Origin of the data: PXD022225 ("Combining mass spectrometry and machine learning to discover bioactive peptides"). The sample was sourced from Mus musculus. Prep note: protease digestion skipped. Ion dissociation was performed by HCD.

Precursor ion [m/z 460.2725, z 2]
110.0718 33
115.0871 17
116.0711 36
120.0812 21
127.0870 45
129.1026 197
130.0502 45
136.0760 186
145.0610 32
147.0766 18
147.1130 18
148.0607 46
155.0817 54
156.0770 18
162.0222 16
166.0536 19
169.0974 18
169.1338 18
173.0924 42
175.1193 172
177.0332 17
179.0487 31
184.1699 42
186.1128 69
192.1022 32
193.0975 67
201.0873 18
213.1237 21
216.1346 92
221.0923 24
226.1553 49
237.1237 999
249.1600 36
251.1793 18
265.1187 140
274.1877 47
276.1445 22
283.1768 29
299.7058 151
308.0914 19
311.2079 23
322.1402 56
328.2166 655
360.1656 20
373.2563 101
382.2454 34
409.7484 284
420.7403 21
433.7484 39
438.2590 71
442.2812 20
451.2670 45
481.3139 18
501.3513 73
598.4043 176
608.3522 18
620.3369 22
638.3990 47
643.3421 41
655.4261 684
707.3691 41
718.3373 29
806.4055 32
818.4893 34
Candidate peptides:
1. TYGPKVVR (99%)
Mods: none
Calculated mass: 918.5287 Da
Mass error: +1.9 ppm
Cleavages seen: 7 of 7
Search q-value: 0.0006
Species: Mus musculus
Precursor neutral mass: 918.530 Da
Assignments: {"int. GP-CO": 127.0870, "Imm-Y": 136.0760, "int. GP": 155.0817, "y1": 175.1193, "int. YG-CO": 193.0975, "int. YG": 221.0923, "int. PK": 226.1553, "a2": 237.1237, "y4^2": 251.1793, "b2": 265.1187, "y2": 274.1877, "int. GPK": 283.1768, "y5^2": 299.7058, "b3": 322.1402, "y6^2": 328.2166, "y3": 373.2563, "int. GPKV": 382.2454, "y7^2": 409.7484, "precursor-H2O^2": 451.2670, "y4": 501.3513, "y5": 598.4043, "y6-NH3": 638.3990, "y6": 655.4261, "y7": 818.4893}